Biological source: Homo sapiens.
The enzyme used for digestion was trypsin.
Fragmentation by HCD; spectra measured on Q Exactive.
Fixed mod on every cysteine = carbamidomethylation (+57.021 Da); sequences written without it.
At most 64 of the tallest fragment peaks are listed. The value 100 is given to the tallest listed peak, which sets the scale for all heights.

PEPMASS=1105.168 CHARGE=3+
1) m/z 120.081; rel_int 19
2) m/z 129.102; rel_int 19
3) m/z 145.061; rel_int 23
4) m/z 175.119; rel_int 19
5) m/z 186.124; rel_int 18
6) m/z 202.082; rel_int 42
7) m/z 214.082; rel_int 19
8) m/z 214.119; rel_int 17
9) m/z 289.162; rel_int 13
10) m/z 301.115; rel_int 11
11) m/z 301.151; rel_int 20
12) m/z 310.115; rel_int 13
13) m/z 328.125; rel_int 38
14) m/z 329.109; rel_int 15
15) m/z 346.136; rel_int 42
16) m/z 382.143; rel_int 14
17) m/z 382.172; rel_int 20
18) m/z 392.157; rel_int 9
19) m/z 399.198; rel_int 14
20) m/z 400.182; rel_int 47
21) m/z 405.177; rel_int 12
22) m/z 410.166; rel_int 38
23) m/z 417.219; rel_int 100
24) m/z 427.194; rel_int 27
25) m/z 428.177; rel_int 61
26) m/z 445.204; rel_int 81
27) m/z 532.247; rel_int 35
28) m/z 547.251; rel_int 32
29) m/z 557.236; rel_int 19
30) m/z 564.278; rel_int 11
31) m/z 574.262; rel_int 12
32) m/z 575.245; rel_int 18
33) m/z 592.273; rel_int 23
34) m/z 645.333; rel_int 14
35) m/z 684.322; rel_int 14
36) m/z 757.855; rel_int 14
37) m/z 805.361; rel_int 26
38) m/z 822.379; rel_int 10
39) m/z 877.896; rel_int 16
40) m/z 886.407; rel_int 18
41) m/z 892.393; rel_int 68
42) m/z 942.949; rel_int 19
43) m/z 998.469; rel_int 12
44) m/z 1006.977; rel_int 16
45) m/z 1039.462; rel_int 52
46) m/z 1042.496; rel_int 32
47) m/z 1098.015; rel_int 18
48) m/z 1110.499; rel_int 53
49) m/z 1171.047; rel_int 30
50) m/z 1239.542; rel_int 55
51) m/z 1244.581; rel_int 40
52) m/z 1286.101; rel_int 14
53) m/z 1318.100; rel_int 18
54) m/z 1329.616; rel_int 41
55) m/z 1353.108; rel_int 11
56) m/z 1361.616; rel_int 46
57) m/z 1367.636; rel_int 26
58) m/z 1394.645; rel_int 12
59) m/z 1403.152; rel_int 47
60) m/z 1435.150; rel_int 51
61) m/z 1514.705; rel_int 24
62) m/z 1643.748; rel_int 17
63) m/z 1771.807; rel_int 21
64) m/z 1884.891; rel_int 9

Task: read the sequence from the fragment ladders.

Converting the precursor at m/z 1105.168 (3+) to neutral mass gives 3312.482 Da.

Start at 19.018 (water plus a proton) and follow the y series from the C-terminus:
y1 175.119: +156.101 = R
y2 289.162: +114.043 = N
y3 417.219: +128.057 = Q
y4 532.247: +115.028 = D
y5 645.333: +113.086 = L/I
y6 805.361: +160.028 = C(+57.02)
y7 892.393: +87.032 = S
y8 1039.462: +147.069 = F
y9 1110.499: +71.037 = A
y10 1239.542: +129.043 = E
y11 1367.636: +128.094 = K
y12 1514.705: +147.069 = F
y13 1643.748: +129.043 = E
y14 1771.807: +128.059 = Q
y15 1884.891: +113.084 = L/I
From the final y ion to the full peptide (MH+): 1428.60 = a gap, not read here

b series, read from the N-terminus, starting from a proton (1.007):
b2 145.061: +144.054 = possibly G + S
b4 346.136: +201.075 = possibly N + S
b5 445.204: +99.068 = V
b6 592.273: +147.069 = F

Given the precursor mass, the b ion at 592.273 and the y ion at 1884.891 break bonds that are 837.33 apart: a gap, not read here

Sequence with mass gaps: (144.054 Da)(201.075 Da)VF(837.33 Da)LQEFKEAFSCLDQNR. Each L may be isoleucine.

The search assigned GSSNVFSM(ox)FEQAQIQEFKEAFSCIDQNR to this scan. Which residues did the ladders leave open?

144.054: GS, 144.053 by calculation
201.075: SN, 201.075 by calculation
837.33: SM(ox)FEQAQ, 837.333 by calculation
Peptide mass: 3312.482 Da (calculated).

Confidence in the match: 99%
Explained peaks: Imm-F at 120.081; b2 at 145.061; y1 at 175.119; NV-CO internal at 186.124; SN internal at 202.082; b3-H2O at 214.082; NV internal at 214.119; y2 at 289.162; SNV internal at 301.151; b4-H2O at 328.125; b4-NH3 at 329.109; b4 at 346.136; FSM(ox) internal at 382.143; FEQ internal at 405.177; y3 at 417.219; b5-H2O at 427.194; b5-NH3 at 428.177; b5 at 445.204; y4 at 532.247; a6 at 564.278; b6-H2O at 574.262; b6-NH3 at 575.245; b6 at 592.273; y5 at 645.333; y11²⁺ at 684.322; y12²⁺ at 757.855; y6 at 805.361; y13²⁺ at 822.379; y14-NH3²⁺ at 877.896; y14²⁺ at 886.407; y7 at 892.393; y15²⁺ at 942.949; y16-NH3²⁺ at 998.469; y16²⁺ at 1006.977; y8 at 1039.462; y17²⁺ at 1042.496; y18-NH3²⁺ at 1098.015; y9 at 1110.499; y19²⁺ at 1171.047; y10 at 1239.542; y20²⁺ at 1244.581; y21-CH4SO²⁺ at 1286.101; y21²⁺ at 1318.100; y22-CH4SO²⁺ at 1329.616; y22-NH3²⁺ at 1353.108; y22²⁺ at 1361.616; y11 at 1367.636; y23-CH4SO²⁺ at 1403.152; y23²⁺ at 1435.150; y12 at 1514.705; y13 at 1643.748; y14 at 1771.807; y15 at 1884.891